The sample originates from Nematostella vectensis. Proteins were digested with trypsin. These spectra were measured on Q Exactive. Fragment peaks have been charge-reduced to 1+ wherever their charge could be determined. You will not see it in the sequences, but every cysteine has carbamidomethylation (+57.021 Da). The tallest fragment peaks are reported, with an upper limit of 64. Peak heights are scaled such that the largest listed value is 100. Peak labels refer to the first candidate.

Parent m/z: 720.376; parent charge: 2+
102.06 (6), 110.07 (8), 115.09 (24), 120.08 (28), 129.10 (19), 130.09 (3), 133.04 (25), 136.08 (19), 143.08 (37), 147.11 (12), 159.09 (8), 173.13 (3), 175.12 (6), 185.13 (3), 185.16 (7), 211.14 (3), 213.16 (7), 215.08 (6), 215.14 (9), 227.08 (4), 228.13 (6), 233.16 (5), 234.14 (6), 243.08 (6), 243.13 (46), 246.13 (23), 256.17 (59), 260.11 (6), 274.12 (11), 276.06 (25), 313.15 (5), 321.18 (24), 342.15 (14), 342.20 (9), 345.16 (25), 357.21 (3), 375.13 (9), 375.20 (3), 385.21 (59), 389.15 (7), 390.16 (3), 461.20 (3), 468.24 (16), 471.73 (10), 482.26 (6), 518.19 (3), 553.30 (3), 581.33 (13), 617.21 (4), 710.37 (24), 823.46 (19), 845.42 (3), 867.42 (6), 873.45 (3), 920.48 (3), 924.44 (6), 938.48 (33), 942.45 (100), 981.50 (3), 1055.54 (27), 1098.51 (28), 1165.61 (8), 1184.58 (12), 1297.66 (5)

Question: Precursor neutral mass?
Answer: The expression (m/z − 1.00728) × 2 evaluates to 1438.737 Da.

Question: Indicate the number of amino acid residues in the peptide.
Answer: 12 residues long.

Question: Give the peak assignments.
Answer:
147.11	y1 +K
482.26	y4 +SFT
553.30	y5 +A
942.45	y8 +PYE
471.73	y8^2
1055.54	y9 +L
1184.58	y10 +E
1297.66	y11 +L
143.08	b1 +(+43.01)-V
256.17	b2 +L
385.21	b3 +E
129.10	y1-18
130.09	y1-17
924.44	y8-18
115.09	a1
357.21	a3
211.14	internal-LP
215.14	internal-LE-28
243.13	internal-LE
390.16	internal-PYE
461.20	internal-PYEA
102.06	immonium E
120.08	immonium F
136.08	immonium Y

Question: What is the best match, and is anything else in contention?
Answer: (+43.01)-VLELPYEASFTK (confidence 90%)

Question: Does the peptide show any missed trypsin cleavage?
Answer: No site was missed.

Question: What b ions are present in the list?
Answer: b1, b2 and b3.

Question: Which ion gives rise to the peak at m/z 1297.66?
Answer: The signal at m/z 1297.66 corresponds to y11, namely the last 11 residues (LELPYEASFTK), charge 1+.

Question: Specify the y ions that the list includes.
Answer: y1, y4, y5, y8, y9, y10 and y11.